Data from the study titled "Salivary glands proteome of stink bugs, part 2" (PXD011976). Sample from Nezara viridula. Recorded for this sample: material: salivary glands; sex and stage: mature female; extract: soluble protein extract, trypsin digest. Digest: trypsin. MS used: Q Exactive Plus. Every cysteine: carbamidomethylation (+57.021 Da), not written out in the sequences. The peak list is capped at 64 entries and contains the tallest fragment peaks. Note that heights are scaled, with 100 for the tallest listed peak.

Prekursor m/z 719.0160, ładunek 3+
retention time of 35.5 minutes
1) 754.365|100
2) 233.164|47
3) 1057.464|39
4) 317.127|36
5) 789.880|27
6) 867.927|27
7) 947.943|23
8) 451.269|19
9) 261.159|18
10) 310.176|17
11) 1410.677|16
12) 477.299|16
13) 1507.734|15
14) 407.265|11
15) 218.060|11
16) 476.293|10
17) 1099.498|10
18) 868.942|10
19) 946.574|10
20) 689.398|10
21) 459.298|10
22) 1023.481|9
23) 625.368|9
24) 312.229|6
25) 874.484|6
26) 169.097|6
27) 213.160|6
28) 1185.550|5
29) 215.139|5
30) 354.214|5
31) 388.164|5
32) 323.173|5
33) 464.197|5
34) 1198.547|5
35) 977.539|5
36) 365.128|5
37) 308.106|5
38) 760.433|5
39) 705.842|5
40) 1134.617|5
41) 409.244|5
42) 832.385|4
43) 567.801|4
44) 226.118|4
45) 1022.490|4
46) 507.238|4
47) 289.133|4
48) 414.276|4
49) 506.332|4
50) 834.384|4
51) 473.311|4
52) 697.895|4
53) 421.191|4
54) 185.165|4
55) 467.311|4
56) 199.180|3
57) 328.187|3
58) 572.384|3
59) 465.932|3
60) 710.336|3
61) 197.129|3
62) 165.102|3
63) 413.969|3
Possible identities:
1) IFCGVAPPQKPEFCDVYK, 0.99
Modifications: only the fixed ones
Theoretical neutral mass: 2154.0278 Da
Mass error: -0.8 ppm
Intensity explained: 68%
Cleavages seen: 9 of 17
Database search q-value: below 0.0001
From protein: Dihydroorotase (NEZAVI_LOCUS7554, A0A9P0H8Z3)
Residues: 144-161
Protein's organism: Nezara viridula
Precursor neutral mass: 2154.026 Da
Annotation: AP internal (169.097), CG internal (218.060), PQ internal (226.118), a2 (233.164), b2 (261.159), FC internal (308.106), y2 (310.176), CGV internal (317.127), PPQ internal (323.173), PQK internal (354.214), FCG internal (365.128), CGVA internal (388.164), y3 (409.244), b3 (421.191), PPQK internal (451.269), FCGV internal (464.197), y4-NH3 (507.238), y11++ (705.842), y12++ (754.365), y13++ (789.880), y15++ (867.927), y16++ (947.943), y8 (1057.464), y9 (1185.550), y11 (1410.677), y12 (1507.734)